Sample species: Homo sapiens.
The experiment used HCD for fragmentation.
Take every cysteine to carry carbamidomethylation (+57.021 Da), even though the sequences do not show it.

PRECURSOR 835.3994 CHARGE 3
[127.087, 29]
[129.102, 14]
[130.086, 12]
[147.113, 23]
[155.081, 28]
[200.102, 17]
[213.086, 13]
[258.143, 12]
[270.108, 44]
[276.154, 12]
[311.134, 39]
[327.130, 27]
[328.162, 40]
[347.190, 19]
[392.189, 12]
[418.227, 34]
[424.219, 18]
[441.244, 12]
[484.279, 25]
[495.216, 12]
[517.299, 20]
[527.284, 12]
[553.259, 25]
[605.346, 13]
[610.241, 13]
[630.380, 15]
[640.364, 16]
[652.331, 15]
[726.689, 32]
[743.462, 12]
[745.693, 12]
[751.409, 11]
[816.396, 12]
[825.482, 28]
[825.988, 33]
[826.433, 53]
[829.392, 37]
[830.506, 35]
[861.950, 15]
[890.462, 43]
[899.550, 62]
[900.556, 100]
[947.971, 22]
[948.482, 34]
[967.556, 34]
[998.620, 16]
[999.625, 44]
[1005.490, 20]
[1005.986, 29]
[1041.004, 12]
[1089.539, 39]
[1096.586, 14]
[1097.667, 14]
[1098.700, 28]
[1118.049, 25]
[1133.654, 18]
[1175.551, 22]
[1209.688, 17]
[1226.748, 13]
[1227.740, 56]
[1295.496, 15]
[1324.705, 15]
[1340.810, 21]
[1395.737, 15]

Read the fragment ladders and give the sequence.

Precursor (3+) at m/z 835.3994: neutral mass 2503.176 Da.

Reading from the C-terminal end, the y series starts at water plus a proton (19.018):
y1 147.113: +128.095 = K
y2 276.154: +129.041 = E
y3 347.190: +71.036 = A
y4 418.227: +71.037 = A
y5 517.299: +99.072 = V
y6 630.380: +113.081 = L/I
y7 743.462: +113.082 = L/I
y8 830.506: +87.044 = S
y9 967.556: +137.050 = H
y10 1096.586: +129.030 = E
y11 1209.688: +113.102 = L/I
y12 1324.705: +115.017 = D
y13 1395.737: +71.032 = A
The whole peptide (MH+) lies 1108.45 above the last y ion, matching an open gap

b fragments, read from the N-terminus, starting with one proton (1.007):
b2 155.081: +154.074 = a mass that would fit G + P
b3 270.108: +115.027 = D
b4 327.130: +57.022 = G
b6 495.216: +168.086 = a mass that would fit A + P
b7 610.241: +115.025 = D
b(n) 1295.496: +685.255 = an open gap

The complement of y 1395.737 lies 499.21 from b 610.241: an open gap

Partial sequence: <154.074>DG<168.086>D<499.21>ADLEHSLLVAAEK. L stands for leucine or isoleucine, which have the same mass.

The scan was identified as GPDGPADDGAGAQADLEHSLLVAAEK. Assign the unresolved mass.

154.074 = GP (calculated 154.074)
168.086 = PA (calculated 168.090)
499.21 = DGAGAQ (calculated 499.203)
The peptide's calculated mass is 2503.183 Da.

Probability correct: 0.99
Fragment ions: [(147.11, "y1"), (276.15, "y2"), (347.19, "y3"), (418.23, "y4"), (517.30, "y5"), (630.38, "y6"), (743.46, "y7"), (830.51, "y8"), (967.56, "y9"), (484.28, "y9++"), (1096.59, "y10"), (1209.69, "y11"), (605.35, "y11++"), (1324.71, "y12"), (1395.74, "y13"), (826.43, "y16++"), (861.95, "y17++"), (890.46, "y18++"), (947.97, "y19++"), (1005.49, "y20++"), (1041.00, "y21++"), (1089.54, "y22++"), (1118.05, "y23++"), (745.69, "y23+++"), (1175.55, "y24++"), (816.40, "y25+++"), (155.08, "b2"), (270.11, "b3"), (327.13, "b4"), (495.22, "b6"), (610.24, "b7"), (1295.50, "b15"), (129.10, "y1-H2O"), (130.09, "y1-NH3"), (258.14, "y2-H2O"), (127.09, "a2"), (829.39, "precursor-H2O+++"), (200.10, "internal-AQ"), (213.09, "internal-PD"), (328.16, "internal-AGAQ"), (1005.99, "y20++ isotope")]